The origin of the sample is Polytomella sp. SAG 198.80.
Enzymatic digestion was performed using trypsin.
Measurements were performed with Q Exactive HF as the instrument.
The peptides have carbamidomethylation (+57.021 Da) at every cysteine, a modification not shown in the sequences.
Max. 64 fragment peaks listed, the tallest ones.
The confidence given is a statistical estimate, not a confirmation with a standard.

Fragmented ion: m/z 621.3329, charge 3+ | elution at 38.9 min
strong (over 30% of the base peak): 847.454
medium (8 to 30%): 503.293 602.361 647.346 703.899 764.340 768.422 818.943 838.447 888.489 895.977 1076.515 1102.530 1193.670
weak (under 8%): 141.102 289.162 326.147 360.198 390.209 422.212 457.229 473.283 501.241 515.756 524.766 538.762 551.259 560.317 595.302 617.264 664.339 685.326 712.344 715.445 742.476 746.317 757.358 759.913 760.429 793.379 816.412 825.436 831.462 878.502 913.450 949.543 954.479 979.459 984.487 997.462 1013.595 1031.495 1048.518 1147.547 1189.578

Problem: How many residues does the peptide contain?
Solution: Residue count: 18.

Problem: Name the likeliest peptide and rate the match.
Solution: APGTEGRPFAYLVLTGGR, 99%

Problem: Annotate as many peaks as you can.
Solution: y16++ 847.454, y11 1193.670, y13++ 703.899, y15++ 818.943, y5 503.293, y6 602.361, y17++ 895.977, y16-H2O++ 838.447, y14++ 768.422, y7 715.445, y4 390.209, b9 913.450, b11 1147.547, y8 878.502, b10 984.487, y9 949.543, b9++ 457.229, y3 289.162, a2 141.102
Probably mixed in: STHYQFPIGAISSIANR (3+), giving b3 326.147, y3 360.198, y4 473.283, y5 560.317, b5 617.264, y6 647.346, y7 760.429, b6 764.340, y8 831.462, y9 888.489, b9 1031.495, b10 1102.530